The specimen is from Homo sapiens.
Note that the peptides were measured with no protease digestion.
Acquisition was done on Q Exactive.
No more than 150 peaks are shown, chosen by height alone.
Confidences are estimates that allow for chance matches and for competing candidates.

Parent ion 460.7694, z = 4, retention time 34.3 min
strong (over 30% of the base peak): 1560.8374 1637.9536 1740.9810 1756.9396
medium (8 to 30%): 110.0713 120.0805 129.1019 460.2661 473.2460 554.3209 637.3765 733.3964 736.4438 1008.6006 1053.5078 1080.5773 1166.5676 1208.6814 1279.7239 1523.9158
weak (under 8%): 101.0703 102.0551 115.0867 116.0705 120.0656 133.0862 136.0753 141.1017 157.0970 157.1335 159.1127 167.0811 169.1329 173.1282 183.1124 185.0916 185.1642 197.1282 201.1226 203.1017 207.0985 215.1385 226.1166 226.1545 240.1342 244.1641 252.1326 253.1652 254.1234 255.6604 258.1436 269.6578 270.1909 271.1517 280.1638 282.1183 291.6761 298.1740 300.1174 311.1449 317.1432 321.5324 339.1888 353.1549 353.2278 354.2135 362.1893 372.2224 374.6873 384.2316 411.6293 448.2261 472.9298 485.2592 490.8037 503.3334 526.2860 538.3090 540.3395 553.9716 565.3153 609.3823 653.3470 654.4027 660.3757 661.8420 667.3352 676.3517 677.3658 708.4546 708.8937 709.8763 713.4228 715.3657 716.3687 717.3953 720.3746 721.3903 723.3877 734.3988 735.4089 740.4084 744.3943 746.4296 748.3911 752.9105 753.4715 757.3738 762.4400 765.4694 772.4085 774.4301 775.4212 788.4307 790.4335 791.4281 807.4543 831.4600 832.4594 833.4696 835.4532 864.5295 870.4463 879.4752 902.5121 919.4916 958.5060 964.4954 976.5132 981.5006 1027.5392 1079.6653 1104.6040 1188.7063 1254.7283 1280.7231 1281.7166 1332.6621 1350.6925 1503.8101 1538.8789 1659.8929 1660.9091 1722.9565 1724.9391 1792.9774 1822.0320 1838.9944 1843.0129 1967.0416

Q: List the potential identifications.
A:
1. VPRGQVVKGSVFLRNPS	99%

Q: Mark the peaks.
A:
- 101.0703: imm Q
- 120.0805: imm F
- 169.1329: a2
- 185.0916: y2-H2O
- 197.1282: b2
- 203.1017: y2
- 269.6578: b5^2+
- 300.1174: y3-NH3
- 317.1432: y3
- 353.2278: b3
- 372.2224: int VKGS
- 384.2316: int LRN
- 473.2460: y4
- 538.3090: b5
- 609.3823: a6
- 637.3765: b6
- 733.3964: y6
- 734.3988: y6 isotope
- 735.4089: y6 2nd isotope
- 736.4438: b7
- 832.4594: y7
- 833.4696: y7 isotope
- 864.5295: b8
- 919.4916: y8
- 958.5060: y9-H2O
- 976.5132: y9
- 1008.6006: b10
- 1104.6040: y10
- 1254.7283: b12
- 1523.9158: b14
- 1637.9536: b15
- 1722.9565: y16-H2O
- 1740.9810: y16